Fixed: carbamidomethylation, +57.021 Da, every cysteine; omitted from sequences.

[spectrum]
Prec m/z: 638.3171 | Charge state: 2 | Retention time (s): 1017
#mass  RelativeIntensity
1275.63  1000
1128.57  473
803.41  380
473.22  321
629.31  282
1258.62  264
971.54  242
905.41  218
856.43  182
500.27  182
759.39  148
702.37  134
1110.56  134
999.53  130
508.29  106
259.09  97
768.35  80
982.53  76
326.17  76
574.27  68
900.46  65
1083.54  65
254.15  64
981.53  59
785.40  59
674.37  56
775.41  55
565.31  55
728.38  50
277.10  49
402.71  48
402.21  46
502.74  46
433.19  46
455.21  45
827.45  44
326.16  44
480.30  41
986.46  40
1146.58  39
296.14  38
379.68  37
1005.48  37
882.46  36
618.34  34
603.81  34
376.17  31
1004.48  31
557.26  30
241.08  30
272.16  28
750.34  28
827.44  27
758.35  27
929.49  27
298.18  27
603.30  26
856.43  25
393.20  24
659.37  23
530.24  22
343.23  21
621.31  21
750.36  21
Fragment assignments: 277.10 is y2, 376.17 is y3, 473.22 is y4, 574.27 is y5, 768.35 is y7, 905.41 is y8, 1004.48 is y9, 502.74 is y9++, 272.16 is b3, 508.29 is b5, 565.31 is b6, 702.37 is b7, 803.41 is b8, 402.21 is b8++, 900.46 is b9, 999.53 is b10, 500.27 is b10++, 1128.57 is b11, 259.09 is y2-H2O, 455.21 is y4-H2O, 750.34 is y7-H2O, 986.46 is y9-H2O, 254.15 is b3-H2O, 785.40 is b8-H2O, 393.20 is b8-H2O++, 882.46 is b9-H2O, 981.53 is b10-H2O, 1110.56 is b11-H2O, 674.37 is a7, 775.41 is a8, 971.54 is a10, 629.31 is precursor-H2O++, 1275.63 is precursor, 298.18 is int TPV, 326.17 is int PVE, 433.19 is int HGHT, 1005.48 is y9 isotope
Call: ATVVHGHTPVEE
Reliability: 0.99
Modifications: none
Calculated mass: 1274.6255 Da
Precursor error: -4.6 ppm
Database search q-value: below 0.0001
Source protein: Metallophosphatase family protein (CCNA_00167, A0A0H3C3X6)
Location: 217-228
Observed mass: 1274.620 Da

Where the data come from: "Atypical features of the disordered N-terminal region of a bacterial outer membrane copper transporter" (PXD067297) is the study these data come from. The origin of the sample is Caulobacter vibrioides NA1000. Experimental condition: strain: NA1000; medium: PYE. Proteins were cut into peptides with trypsin. Measurements were performed with timsTOF Pro as the instrument.